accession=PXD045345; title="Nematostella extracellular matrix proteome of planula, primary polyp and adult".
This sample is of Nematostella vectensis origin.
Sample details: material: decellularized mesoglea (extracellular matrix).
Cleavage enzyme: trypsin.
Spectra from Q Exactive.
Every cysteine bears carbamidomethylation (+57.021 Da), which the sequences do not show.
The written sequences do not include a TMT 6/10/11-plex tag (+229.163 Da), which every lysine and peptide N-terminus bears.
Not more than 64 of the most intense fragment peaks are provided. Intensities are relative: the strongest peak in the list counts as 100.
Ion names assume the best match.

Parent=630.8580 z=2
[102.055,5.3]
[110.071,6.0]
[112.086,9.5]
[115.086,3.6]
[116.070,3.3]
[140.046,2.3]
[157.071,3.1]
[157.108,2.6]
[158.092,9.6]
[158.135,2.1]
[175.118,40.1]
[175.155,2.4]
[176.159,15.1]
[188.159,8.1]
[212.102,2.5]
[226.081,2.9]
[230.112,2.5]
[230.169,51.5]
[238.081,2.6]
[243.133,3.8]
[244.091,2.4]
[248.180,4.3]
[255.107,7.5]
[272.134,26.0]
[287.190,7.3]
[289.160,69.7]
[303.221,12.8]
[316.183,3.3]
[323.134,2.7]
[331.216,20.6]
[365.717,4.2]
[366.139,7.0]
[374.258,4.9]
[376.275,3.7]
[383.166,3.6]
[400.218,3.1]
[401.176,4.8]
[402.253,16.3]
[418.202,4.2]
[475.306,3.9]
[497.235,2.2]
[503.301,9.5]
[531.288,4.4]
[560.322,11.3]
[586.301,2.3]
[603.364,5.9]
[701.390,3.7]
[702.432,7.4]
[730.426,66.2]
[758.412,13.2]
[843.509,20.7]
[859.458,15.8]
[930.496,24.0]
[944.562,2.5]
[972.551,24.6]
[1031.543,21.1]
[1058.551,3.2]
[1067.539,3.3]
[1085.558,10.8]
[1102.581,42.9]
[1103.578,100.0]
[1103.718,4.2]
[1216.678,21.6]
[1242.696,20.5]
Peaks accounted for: 175.118 -> y1 +R, 289.160 -> y2 +N, 418.202 -> y3 +E, 531.288 -> y4 +I, 701.390 -> y6 +AV, 758.412 -> y7 +G, 859.458 -> y8 +T, 930.496 -> y9 +A, 331.216 -> b1 +T, 402.253 -> b2 +A, 503.301 -> b3 +T, 560.322 -> b4 +G, 730.426 -> b6 +AV, 843.509 -> b7 +I, 972.551 -> b8 +E, 157.108 -> y1-H2O, 158.092 -> y1-NH3, 272.134 -> y2-NH3, 401.176 -> y3-NH3, 303.221 -> a1, 374.258 -> a2, 475.306 -> a3, 702.432 -> a6, 944.562 -> a8, 212.102 -> internal ATG-H2O, 226.081 -> internal EN-H2O, 230.112 -> internal ATG, 243.133 -> internal IE, 244.091 -> internal EN, 102.055 -> imm(E), 112.086 -> imm(R-NH3), 230.169 -> intact tag
First choice: TATGAVIENR
Reliability: 99%
PTMs: only the fixed ones; Chemical formula: C50[13C]4H94N15[15N]O18; Error: -1.7 ppm; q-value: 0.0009; Protein's organism: Nematostella vectensis; Precursor neutral mass: 1259.701 Da